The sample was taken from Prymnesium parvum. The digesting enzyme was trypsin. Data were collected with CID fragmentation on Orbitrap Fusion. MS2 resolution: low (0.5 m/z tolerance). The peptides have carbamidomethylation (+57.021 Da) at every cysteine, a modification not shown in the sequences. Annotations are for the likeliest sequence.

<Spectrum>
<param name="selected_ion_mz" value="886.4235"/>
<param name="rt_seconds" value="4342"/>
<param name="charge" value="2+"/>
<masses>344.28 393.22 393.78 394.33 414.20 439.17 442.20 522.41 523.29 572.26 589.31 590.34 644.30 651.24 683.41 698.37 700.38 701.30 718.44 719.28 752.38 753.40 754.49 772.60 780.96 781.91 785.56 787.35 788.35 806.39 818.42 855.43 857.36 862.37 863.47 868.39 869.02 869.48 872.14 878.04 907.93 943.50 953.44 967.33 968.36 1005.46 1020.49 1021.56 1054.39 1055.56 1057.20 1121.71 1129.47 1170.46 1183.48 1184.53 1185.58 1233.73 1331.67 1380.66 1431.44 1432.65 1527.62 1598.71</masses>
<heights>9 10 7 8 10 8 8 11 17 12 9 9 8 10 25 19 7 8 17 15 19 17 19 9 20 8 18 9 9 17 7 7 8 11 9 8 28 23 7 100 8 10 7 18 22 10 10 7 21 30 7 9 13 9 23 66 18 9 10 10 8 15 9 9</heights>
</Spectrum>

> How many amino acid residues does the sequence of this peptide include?
A total of 15 residues.

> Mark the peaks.
y10 (1183.48), y9 (1054.39), y6 (752.38), y8 (967.33), b6 (718.44), b5-NH3 (572.26), y4 (522.41), y7-H2O (862.37), b9 (1020.49), y5 (651.24), y3 (393.22), a4 (414.20), b7-NH3 (788.35), b7-H2O (787.35), b5 (589.31), b10 (1121.71), y12 (1431.44), b4 (442.20), b6-NH3 (701.30), b9 iso1 (1021.56), b6-H2O (700.38)

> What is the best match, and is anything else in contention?
  IVQTFESSQTEEFAR: 99%